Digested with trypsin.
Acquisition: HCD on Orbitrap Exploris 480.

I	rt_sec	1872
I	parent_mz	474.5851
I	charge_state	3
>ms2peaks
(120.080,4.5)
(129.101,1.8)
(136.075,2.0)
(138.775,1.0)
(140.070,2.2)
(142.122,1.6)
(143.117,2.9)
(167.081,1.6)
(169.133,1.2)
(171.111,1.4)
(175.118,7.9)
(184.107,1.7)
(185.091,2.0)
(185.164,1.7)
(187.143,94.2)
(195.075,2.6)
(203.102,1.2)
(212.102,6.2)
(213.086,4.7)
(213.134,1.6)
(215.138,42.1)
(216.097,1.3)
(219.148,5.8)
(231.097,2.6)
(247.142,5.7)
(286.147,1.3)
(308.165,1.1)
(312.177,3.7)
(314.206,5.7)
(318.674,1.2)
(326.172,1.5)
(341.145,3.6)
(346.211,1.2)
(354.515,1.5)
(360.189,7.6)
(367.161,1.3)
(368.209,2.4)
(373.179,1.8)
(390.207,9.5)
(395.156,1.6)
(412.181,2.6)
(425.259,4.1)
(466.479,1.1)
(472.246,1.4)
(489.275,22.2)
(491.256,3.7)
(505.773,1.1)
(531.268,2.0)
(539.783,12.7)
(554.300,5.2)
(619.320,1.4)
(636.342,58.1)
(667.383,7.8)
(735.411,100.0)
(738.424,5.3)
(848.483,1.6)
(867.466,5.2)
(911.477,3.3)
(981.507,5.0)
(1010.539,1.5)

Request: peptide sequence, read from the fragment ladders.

With a charge of 3+, the precursor at m/z 474.5851 amounts to 1420.733 Da as a neutral molecule.

y series, read from the C-terminus, beginning at water plus a proton (19.018):
y1 175.118: +156.100 = R
y2 312.177: +137.059 = H
y3 425.259: +113.082 = L/I
y4 554.300: +129.041 = E
y5 667.383: +113.083 = L/I
y6 738.424: +71.041 = A
y7 867.466: +129.042 = E
y8 981.507: +114.041 = N
Step from the last y ion to MH+: 440.23 = a stretch that the mass alone does not identify

From these steps alone: {440.23}NEALELHR. Mass does not tell L from I, so L stands for either.

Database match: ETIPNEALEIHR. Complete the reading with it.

- ETIP: calculated 440.227, observed 440.23
Total: 1420.731 Da calculated, 1420.733 Da from the precursor.

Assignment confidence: almost certain, 99%
Matched peaks:
175.118	y1
203.102	a2
213.086	b2-18
213.134	y3(2+)
231.097	b2
312.177	y2
326.172	b3-18
360.189	y9(3+)
425.259	y3
491.256	y8(2+)
531.268	y9-17(2+)
539.783	y9(2+)
554.300	y4
667.383	y5
738.424	y6
867.466	y7
981.507	y8